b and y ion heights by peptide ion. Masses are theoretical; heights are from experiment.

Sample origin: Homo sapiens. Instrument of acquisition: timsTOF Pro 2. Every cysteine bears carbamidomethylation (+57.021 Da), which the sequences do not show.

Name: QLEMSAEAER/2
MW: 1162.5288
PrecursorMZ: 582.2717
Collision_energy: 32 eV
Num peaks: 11
242.15 6 b_2
304.16 22 y_2
371.19 24 b_3
375.20 22 y_3
504.24 24 y_4
575.28 30 y_5
589.27 15 b_5
662.31 72 y_6
793.35 59 y_7
922.39 100 y_8
1035.48 11 y_9

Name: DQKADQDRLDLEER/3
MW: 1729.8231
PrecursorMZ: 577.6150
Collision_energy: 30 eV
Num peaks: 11
304.16 23 y_2
465.75 50 y_7++
546.29 65 y_4
558.25 37 b_5
587.30 58 y_9++
644.81 58 y_10++
661.32 9 y_5
680.33 100 y_11++
744.38 41 y_12++
774.40 23 y_6
957.44 41 b_8

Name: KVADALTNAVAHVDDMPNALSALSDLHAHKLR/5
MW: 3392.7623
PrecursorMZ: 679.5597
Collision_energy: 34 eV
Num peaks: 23
288.20 28 y_2
416.30 38 y_3
437.77 11 y_7++
485.27 46 b_5
495.29 83 y_8++
538.80 11 y_9++
553.36 39 y_4
595.34 46 y_10++
624.39 24 y_5
630.86 51 y_11++
674.38 91 y_12++
699.40 26 b_7
703.38 29 b_14++
730.92 76 y_13++
760.89 100 b_15++
761.45 38 y_6
826.41 56 b_16++
874.54 37 y_7
931.96 24 b_18++
983.55 12 b_10
989.56 50 y_8
1052.53 13 y_19++
1347.75 46 y_12

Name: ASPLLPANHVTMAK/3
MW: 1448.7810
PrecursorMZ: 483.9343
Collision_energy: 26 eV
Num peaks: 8
436.23 100 y_8++
450.24 34 y_4
484.75 75 y_9++
549.31 96 y_5
800.41 45 y_7
871.45 39 y_8
968.50 65 y_9
1081.58 56 y_10

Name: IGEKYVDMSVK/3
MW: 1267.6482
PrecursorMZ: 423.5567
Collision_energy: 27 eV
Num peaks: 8
246.18 79 y_2
333.21 32 y_3
464.25 100 y_4
485.26 97 y_8++
578.29 38 y_10++
579.28 71 y_5
678.35 71 y_6
841.41 35 y_7

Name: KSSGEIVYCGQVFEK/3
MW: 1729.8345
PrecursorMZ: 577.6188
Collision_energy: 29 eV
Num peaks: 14
276.16 43 y_2
423.22 61 y_3
434.21 37 y_7++
489.23 39 b_5
522.29 24 y_4
565.27 23 y_9++
602.31 88 b_6
650.35 20 y_5
701.38 88 b_7
707.37 100 y_6
864.45 24 b_8
867.40 84 y_7
1030.47 32 y_8
1081.50 74 b_10

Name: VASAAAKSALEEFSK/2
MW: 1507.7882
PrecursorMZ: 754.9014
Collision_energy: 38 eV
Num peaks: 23
234.14 31 y_2
329.18 12 b_4
381.21 100 y_3
400.22 23 b_5
471.26 29 b_6
510.26 23 y_4
599.35 51 b_7
639.30 43 y_5
686.38 34 b_8
752.38 38 y_6
757.42 38 b_9
823.42 37 y_7
870.50 23 b_10
910.45 69 y_8
999.55 39 b_11
1038.55 45 y_9
1109.58 59 y_10
1180.62 21 y_11
1251.66 20 y_12
1275.66 11 b_13
1338.69 38 y_13
1362.69 11 b_14
1409.73 32 y_14

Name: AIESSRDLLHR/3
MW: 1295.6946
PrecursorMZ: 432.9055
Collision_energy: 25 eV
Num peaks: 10
312.18 49 y_2
314.17 39 b_3
425.26 25 y_3
448.76 6 y_7++
492.27 66 y_8++
493.27 8 b_9++
538.35 36 y_4
556.79 100 y_9++
613.34 29 y_10++
653.37 23 y_5

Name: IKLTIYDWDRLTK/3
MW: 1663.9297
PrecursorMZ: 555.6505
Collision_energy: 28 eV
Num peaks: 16
361.24 60 y_3
409.73 52 y_6++
467.24 13 y_7++
517.35 53 y_4
548.77 70 y_8++
605.32 75 y_9++
632.37 11 y_5
655.84 53 y_10++
712.38 100 y_11++
776.43 24 y_12++
818.45 45 y_6
847.49 55 b_7
933.48 78 y_7
1096.54 82 y_8
1209.63 11 y_9
1310.67 30 y_10

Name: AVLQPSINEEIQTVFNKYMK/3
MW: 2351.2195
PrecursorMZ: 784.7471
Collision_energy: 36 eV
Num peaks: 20
284.20 67 b_3
412.26 54 b_4
441.22 29 y_3
569.31 60 y_4
579.80 100 y_9++
596.34 27 b_6
636.34 16 y_10++
683.35 37 y_5
822.41 12 y_13++
830.42 34 y_6
878.95 29 y_14++
922.47 80 y_15++
929.49 15 y_7
970.99 51 y_16++
1030.54 45 y_8
1035.02 80 y_17++
1091.56 34 y_18++
1158.60 15 y_9
1194.64 15 b_11
1271.68 41 y_10

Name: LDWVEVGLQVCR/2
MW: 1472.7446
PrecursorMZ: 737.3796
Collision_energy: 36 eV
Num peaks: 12
335.15 40 y_2
415.20 44 b_3
434.22 47 y_3
514.27 100 b_4
562.28 78 y_4
643.31 20 b_5
675.36 85 y_5
732.38 18 y_6
831.45 96 y_7
960.49 36 y_8
1059.56 85 y_9
1245.64 18 y_10